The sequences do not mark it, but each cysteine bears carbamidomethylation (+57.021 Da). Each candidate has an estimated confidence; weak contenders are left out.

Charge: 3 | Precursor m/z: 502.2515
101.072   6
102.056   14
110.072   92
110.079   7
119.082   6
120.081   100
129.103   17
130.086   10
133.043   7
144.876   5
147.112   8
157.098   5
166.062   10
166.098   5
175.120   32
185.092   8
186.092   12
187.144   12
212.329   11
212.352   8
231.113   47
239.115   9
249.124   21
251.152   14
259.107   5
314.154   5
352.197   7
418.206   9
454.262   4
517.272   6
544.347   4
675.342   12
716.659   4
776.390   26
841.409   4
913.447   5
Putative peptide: EFTTIHTGTVQDR [secure, 99%]
Molecular formula: C64H101N19O23; Calculated mass: 1503.7318 Da; Bond coverage: 6 of 12; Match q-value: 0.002; From protein: Acyl-[acyl-carrier-protein]--UDP-N-acetylglucosamine O-acyltransferase (lpxA, Q0KA28); Taxon: Cupriavidus necator; Measured neutral mass: 1503.733 Da
Interpreted peaks: 120.081 -> imm. F; 110.072 -> imm. H; 175.120 -> y_1; 776.390 -> y_7; 249.124 -> a_2; 251.152 -> internal-IH; 102.056 -> a_1; 675.342 -> y_6; 239.115 -> internal-HT; 418.206 -> y_3; 352.197 -> internal-TIH; 517.272 -> y_4; 101.072 -> imm. Q; 913.447 -> y_8; 259.107 -> b_2-H2O

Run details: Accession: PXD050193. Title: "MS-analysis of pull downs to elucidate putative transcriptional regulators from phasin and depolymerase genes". organism=Cupriavidus necator H16. Promoter pull-down assays with crude protein extracts of a Ralstonia eutropha (Cupriavidus necator) H16-derived PHA copolymer-producing strain were used to find putative transcriptional regulators of the phasin gene phaP1 and the depolymerase genes phaZ3 and phaZ5. Extracts came from the growth phase (24 h, basal PHA) and the PHA-accumulation phase (72 h) on canola oil. Recorded for this sample: strain: Re2058/pCB113 (derived from H16); material: promoter pull-down eluate from crude protein extract; medium: mineral salts medium with canola oil and urea; treatment: promoter DNA pull-down. Protein digestion was performed with trypsin. The mass spectrometer used for acquisition was Q Exactive HF. Where isotope peaks gave a fragment's charge, it was converted to its singly charged m/z.